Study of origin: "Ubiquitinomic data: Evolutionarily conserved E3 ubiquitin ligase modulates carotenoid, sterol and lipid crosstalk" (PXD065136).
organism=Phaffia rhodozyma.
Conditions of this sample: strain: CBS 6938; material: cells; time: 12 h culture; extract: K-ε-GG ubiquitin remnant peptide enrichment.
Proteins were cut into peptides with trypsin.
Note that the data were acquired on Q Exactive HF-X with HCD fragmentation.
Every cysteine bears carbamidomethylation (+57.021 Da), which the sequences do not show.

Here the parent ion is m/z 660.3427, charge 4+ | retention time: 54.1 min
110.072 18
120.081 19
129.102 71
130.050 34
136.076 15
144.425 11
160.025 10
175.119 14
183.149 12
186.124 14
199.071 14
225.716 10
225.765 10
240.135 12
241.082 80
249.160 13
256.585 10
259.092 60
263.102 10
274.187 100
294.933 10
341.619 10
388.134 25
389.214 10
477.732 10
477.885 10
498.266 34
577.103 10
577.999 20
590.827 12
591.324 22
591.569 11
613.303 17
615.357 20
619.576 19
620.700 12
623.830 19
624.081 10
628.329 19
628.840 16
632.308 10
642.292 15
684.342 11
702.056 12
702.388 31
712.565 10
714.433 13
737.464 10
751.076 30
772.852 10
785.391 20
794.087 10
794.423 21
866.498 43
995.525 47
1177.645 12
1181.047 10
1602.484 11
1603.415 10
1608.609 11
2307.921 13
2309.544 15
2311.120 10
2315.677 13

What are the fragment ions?
175.12 [y1+], 274.19 [y2+], 389.21 [y3+], 613.30 [y5+], 684.34 [y6+], 785.39 [y7+], 995.53 [y9+], 498.27 [y9++], 590.83 [y11++], 866.50 [y15++], 578.00 [y15+++], 620.70 [y16+++], 702.06 [y18+++], 751.08 [y19+++], 794.09 [y20+++], 130.05 [b1+], 259.09 [b2+], 388.13 [b3+], 241.08 [b2-H2O+], 186.12 [int. GK], 263.10 [int. FD], 737.46 [int. PVK[GG]LGK], 110.07 [H immonium], 120.08 [F immonium], 794.42 [y20+++ iso1]

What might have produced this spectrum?
[Acetyl]-SEEFDEKPVK[GG]LGKPITASHDVR
Certainty: 90%